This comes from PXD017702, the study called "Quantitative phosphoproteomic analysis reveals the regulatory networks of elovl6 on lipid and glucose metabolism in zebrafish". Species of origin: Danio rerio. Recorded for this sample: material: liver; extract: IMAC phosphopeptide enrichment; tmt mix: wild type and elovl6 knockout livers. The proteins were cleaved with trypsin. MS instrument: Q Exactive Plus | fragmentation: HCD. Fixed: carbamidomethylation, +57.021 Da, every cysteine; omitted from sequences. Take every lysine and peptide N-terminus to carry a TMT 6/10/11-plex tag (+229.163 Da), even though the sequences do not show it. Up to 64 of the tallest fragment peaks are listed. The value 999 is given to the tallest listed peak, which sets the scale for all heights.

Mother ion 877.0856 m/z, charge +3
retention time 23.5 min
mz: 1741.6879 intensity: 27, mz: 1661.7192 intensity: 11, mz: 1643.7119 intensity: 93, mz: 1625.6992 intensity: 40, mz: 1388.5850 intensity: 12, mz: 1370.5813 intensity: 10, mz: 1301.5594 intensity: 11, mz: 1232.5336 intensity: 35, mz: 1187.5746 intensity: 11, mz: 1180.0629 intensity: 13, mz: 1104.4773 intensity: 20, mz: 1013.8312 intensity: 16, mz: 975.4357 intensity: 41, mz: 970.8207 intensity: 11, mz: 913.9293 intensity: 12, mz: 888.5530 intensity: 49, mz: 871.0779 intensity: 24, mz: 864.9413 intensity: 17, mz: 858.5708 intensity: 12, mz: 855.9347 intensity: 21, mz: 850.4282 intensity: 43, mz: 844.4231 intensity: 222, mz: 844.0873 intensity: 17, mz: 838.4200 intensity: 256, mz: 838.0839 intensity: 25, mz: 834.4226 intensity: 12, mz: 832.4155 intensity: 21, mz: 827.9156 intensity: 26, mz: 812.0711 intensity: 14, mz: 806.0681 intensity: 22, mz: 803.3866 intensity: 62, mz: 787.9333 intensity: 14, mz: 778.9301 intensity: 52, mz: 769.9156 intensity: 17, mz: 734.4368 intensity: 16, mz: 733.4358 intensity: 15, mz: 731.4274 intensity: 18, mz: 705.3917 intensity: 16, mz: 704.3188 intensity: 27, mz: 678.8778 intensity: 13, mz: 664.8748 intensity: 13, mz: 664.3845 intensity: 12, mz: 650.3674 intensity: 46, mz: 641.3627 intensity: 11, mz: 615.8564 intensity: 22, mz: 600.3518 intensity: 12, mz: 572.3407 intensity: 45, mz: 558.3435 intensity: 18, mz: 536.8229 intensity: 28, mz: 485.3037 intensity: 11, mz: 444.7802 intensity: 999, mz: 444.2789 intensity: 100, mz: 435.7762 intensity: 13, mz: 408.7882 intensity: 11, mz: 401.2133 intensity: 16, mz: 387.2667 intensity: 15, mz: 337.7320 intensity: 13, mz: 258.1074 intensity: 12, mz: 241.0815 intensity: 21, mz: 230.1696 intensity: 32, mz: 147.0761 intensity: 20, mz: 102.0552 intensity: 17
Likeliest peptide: SKVDPSASS(ph)GAEGDVSSEREP
Probability correct: 90%
Close rivals: SKVDPSAS(ph)SGAEGDVSSEREP (prob. 5%)
The peaks do not settle the modification site.
PTMs: phosphorylation on S9; Formula: C99[13C]8H176N27[15N]2O45P; Calculated monoisotopic mass: 2628.2322 Da; Share of listed intensity explained: 67%; Bonds covered: 12 of 20; Source protein: D-aminoacyl-tRNA deacylase 1 (dtd1, F1QGC8); Measured neutral mass: 2628.235 Da; Order not fixed by the main ion series: S1-K2, P5-S6, G10-A11, G13-D14, S16-E18, R19-P21
Interpreted peaks (top candidate):
mz: 1741.6879 intensity: 27 annotation: y17, mz: 1661.7192 intensity: 11 annotation: none, mz: 1643.7119 intensity: 93 annotation: y17-H3PO4, mz: 1625.6992 intensity: 40 annotation: none, mz: 1388.5850 intensity: 12 annotation: y14-H3PO4, mz: 1370.5813 intensity: 10 annotation: none, mz: 1301.5594 intensity: 11 annotation: y13-H3PO4, mz: 1232.5336 intensity: 35 annotation: y12, mz: 1187.5746 intensity: 11 annotation: none, mz: 1180.0629 intensity: 13 annotation: none, mz: 1104.4773 intensity: 20 annotation: y10, mz: 1013.8312 intensity: 16 annotation: none, mz: 975.4357 intensity: 41 annotation: y9, mz: 970.8207 intensity: 11 annotation: none, mz: 913.9293 intensity: 12 annotation: b14(2+), mz: 888.5530 intensity: 49 annotation: b4, mz: 871.0779 intensity: 24 annotation: precursor-H2O(3+), mz: 864.9413 intensity: 17 annotation: b14-H3PO4(2+), mz: 858.5708 intensity: 12 annotation: none, mz: 855.9347 intensity: 21 annotation: none, mz: 850.4282 intensity: 43 annotation: none, mz: 844.4231 intensity: 222 annotation: precursor-H3PO4(3+), mz: 844.0873 intensity: 17 annotation: none, mz: 838.4200 intensity: 256 annotation: none, mz: 838.0839 intensity: 25 annotation: none, mz: 834.4226 intensity: 12 annotation: none, mz: 832.4155 intensity: 21 annotation: none, mz: 827.9156 intensity: 26 annotation: none, mz: 812.0711 intensity: 14 annotation: none, mz: 806.0681 intensity: 22 annotation: none, mz: 803.3866 intensity: 62 annotation: y7, mz: 787.9333 intensity: 14 annotation: none, mz: 778.9301 intensity: 52 annotation: none, mz: 769.9156 intensity: 17 annotation: none, mz: 734.4368 intensity: 16 annotation: none, mz: 733.4358 intensity: 15 annotation: none, mz: 731.4274 intensity: 18 annotation: none, mz: 705.3917 intensity: 16 annotation: none, mz: 704.3188 intensity: 27 annotation: y6, mz: 678.8778 intensity: 13 annotation: b10-H3PO4(2+), mz: 664.8748 intensity: 13 annotation: none, mz: 664.3845 intensity: 12 annotation: none, mz: 650.3674 intensity: 46 annotation: b9-H3PO4(2+), mz: 641.3627 intensity: 11 annotation: none, mz: 615.8564 intensity: 22 annotation: b8(2+), mz: 600.3518 intensity: 12 annotation: none, mz: 572.3407 intensity: 45 annotation: b7(2+), mz: 558.3435 intensity: 18 annotation: none, mz: 536.8229 intensity: 28 annotation: b6(2+), mz: 485.3037 intensity: 11 annotation: none, mz: 444.7802 intensity: 999 annotation: b4(2+), mz: 444.2789 intensity: 100 annotation: none, mz: 435.7762 intensity: 13 annotation: b4-H2O(2+), mz: 408.7882 intensity: 11 annotation: none, mz: 401.2133 intensity: 16 annotation: y3, mz: 387.2667 intensity: 15 annotation: b3(2+), mz: 337.7320 intensity: 13 annotation: b2(2+), mz: 258.1074 intensity: 12 annotation: int(GAE), mz: 241.0815 intensity: 21 annotation: none, mz: 230.1696 intensity: 32 annotation: tag ion, mz: 147.0761 intensity: 20 annotation: none, mz: 102.0552 intensity: 17 annotation: immonium E